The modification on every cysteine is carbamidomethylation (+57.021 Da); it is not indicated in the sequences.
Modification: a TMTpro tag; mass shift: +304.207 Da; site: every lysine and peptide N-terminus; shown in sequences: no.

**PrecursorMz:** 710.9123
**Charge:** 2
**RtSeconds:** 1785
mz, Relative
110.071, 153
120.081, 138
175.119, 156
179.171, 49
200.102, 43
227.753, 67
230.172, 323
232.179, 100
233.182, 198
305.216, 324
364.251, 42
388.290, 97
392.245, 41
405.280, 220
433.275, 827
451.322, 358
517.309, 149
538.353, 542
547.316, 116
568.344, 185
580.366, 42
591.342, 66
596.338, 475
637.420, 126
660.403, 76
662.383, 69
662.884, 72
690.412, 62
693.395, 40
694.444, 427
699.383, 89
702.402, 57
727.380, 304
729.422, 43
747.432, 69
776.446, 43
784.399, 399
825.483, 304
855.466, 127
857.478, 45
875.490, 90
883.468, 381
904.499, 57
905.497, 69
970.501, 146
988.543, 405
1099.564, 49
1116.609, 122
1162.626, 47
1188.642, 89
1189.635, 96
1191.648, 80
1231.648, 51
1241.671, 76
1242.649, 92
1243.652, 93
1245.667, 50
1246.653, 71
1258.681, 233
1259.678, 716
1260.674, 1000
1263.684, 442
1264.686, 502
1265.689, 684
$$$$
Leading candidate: QYMGVSK
Estimated confidence: almost certain, 99%
Modifications: only the fixed ones
Molecular formula: C51[13C]14H107N11[15N]4O17S
Mass error: +4.2 ppm
Matched intensity: 44%
Bonds covered: 6 of 6
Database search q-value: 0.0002
Precursor neutral mass: 1419.810 Da
Order not fixed by the main ion series: none
Fragment annotation: whole tag (305.216), a1 (405.280), b1 (433.275), y1 (451.322), y2 (538.353), a2 (568.344), b2 (596.338), y3 (637.420), y4 (694.444), a3 (699.383), precursor-NH3++ (702.402), b3 (727.380), b4 (784.399), y5 (825.483), b5 (883.468), b6 (970.501), y6 (988.543)

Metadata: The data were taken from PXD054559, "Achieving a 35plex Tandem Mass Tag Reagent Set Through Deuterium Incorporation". The sample derives from Homo sapiens. Recorded for this sample: material: cells. Proteins were digested with trypsin. Tandem mass spectra were obtained by HCD.